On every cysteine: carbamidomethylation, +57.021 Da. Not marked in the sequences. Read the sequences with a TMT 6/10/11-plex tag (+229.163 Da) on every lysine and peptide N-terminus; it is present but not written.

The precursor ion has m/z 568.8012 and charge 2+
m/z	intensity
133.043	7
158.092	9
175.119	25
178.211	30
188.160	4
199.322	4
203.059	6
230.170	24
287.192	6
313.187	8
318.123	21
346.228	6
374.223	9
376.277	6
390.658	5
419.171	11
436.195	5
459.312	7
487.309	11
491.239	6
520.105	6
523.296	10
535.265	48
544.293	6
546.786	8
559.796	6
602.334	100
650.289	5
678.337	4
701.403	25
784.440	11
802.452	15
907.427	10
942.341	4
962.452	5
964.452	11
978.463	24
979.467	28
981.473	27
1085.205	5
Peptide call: GSIDVTCR
P(correct): 99%
Chemical formula: C43[13C]4H82N13[15N]O16S; Calculated mass: 1135.5858 Da; Precursor mass error: +1.8 ppm; Intensity explained: 62%; Source protein: Sushi domain-containing protein (CFHR5, A0ABI7W737); Taxon: Felis catus; Neutral mass: 1135.588 Da; Order not shown by the fragments: none
What each peak is:
* 133.043 = C(cam) immonium
* 158.092 = y_1-NH3+
* 175.119 = y_1+
* 230.170 = tag ion
* 287.192 = b_1+
* 318.123 = y_2-NH3+
* 346.228 = a_2+
* 374.223 = b_2+
* 419.171 = y_3-NH3+
* 436.195 = y_3+
* 459.312 = a_3+
* 487.309 = b_3+
* 535.265 = y_4+
* 559.796 = precursor-H2O++
* 602.334 = b_4+
* 650.289 = y_5+
* 701.403 = b_5+
* 784.440 = b_6-H2O+
* 802.452 = b_6+

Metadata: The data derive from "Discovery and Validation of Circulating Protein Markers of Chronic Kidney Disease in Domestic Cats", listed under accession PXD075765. Origin (species): Felis catus. The study sought serum protein biomarkers for early detection of chronic kidney disease in domestic cats. Serum from cats with chronic kidney disease and healthy control cats was profiled by shotgun proteomics in two independent cohorts. Digestion of the proteins employed trypsin. The experiment used Orbitrap Fusion Lumos as its mass spectrometer.